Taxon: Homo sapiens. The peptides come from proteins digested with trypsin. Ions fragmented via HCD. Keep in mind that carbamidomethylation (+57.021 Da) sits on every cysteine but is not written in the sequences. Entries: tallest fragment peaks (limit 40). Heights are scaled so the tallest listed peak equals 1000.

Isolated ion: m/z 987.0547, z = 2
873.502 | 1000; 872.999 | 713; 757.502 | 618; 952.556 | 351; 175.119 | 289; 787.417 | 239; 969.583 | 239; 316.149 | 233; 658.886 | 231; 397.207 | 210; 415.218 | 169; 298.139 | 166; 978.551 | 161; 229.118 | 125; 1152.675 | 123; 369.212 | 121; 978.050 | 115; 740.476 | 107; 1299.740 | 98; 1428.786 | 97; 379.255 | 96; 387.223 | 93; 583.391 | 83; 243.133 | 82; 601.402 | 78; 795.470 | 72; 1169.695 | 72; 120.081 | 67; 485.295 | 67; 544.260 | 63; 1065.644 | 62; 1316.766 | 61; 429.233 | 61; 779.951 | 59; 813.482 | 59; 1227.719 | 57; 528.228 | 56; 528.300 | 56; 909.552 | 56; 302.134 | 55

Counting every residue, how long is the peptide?
Its length is 17 residues.

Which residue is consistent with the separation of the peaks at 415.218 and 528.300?
The step is 113.082; leucine or isoleucine (L/I) has residue mass 113.084 and matches it.

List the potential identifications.
LDSVIEFSIPDSLLIRR, 99%

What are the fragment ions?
[(873.50, "y15(2+) M+1"), (873.00, "y15(2+)"), (757.50, "y6"), (952.56, "y8-17"), (175.12, "y1"), (969.58, "y8"), (316.15, "b3"), (658.89, "y11(2+)"), (397.21, "b4-18"), (415.22, "b4"), (298.14, "b3-18"), (978.55, "precursor-18(2+) M+1"), (229.12, "b2"), (1152.68, "y10-17"), (978.05, "precursor-18(2+)"), (740.48, "y6-17"), (1299.74, "y11-17"), (1428.79, "y12-17"), (387.22, "a4"), (243.13, "int IE"), (1169.70, "y10"), (120.08, "Imm-F"), (485.30, "y8(2+)"), (1065.64, "y9-17"), (1316.77, "y11"), (429.23, "int SVIE"), (779.95, "y13(2+)"), (528.30, "b5"), (302.13, "int DSV")]

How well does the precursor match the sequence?
The m/z calculates to 987.0569, so the error is -2.3 ppm.

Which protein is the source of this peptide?
Adenylate kinase 2, mitochondrial (AK2, P54819), residues 122 to 138.

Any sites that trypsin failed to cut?
After R16; 1 in total.